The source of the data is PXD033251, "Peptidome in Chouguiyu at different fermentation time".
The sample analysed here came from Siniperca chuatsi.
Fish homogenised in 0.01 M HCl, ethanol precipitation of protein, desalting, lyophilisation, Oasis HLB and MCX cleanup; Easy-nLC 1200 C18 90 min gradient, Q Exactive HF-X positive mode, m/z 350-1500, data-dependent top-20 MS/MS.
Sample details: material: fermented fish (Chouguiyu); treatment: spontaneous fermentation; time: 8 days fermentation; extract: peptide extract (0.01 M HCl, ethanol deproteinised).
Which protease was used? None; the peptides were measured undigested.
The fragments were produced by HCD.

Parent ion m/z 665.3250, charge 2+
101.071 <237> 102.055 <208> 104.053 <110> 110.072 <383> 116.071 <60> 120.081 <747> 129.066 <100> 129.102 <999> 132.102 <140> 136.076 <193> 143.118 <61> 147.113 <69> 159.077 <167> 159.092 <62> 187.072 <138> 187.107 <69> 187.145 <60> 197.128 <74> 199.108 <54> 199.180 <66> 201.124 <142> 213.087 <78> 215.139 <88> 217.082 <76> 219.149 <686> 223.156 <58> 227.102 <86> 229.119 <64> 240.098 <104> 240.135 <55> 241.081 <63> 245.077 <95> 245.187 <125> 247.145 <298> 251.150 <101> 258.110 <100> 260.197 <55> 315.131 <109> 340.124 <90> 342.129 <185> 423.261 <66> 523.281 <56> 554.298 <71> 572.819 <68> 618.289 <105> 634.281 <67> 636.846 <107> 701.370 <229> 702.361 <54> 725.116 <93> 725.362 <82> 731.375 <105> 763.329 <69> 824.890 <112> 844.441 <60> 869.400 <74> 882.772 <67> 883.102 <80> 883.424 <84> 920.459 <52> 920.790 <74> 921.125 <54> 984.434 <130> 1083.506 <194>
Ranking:
* FVVDADEMYLK (99%)
Theoretical neutral mass: 1328.6322 Da | Share of listed intensity explained: 44% | Bonds covered: 7 of 10 | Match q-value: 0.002
Peak assignments: {"y(1)": 147.113, "y(2)": 260.197, "y(3)": 423.261, "y(4)": 554.298, "y(7)": 869.400, "y(8)": 984.434, "y(9)": 1083.506, "b(2)": 247.145, "y(1)-18": 129.102, "a(2)": 219.149, "immonium E": 102.055, "immonium M": 104.053, "immonium F": 120.081, "immonium Y": 136.076}